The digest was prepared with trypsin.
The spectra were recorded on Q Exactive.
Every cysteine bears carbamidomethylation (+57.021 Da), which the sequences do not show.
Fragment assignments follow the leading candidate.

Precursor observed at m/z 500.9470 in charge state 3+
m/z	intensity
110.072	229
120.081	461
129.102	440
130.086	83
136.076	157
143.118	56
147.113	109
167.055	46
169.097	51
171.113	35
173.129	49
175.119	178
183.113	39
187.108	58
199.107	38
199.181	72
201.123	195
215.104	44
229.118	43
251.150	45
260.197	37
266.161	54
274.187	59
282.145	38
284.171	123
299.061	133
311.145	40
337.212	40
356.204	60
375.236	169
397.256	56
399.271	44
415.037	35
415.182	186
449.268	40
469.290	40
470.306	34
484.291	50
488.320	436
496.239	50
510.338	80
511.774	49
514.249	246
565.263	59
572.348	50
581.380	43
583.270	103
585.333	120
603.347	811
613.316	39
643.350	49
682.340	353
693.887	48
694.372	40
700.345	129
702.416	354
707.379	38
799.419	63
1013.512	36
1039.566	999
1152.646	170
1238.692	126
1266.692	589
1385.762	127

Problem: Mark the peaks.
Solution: y1 at 175.119; y2 at 274.187; y3 at 375.236; internal-PTTD at 415.182; y4-H2O at 470.306; y4 at 488.320; b5-H2O at 496.239; b5 at 514.249; y5-H2O at 585.333; y5 at 603.347; b6 at 613.316; b7-H2O at 682.340; b7 at 700.345; y6 at 702.416; b8 at 799.419; b10 at 1013.512

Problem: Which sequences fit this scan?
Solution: VPTTDVSVVDLTVR - 0.95

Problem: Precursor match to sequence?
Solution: theoretical_mz=500.9471; error=-0.2 ppm.

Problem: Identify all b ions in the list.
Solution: b5, b6, b7, b8 and b10.

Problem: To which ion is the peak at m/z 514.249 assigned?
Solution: Peak at m/z 514.249, assigned b5: the first 5 residues (VPTTD), charge 1+.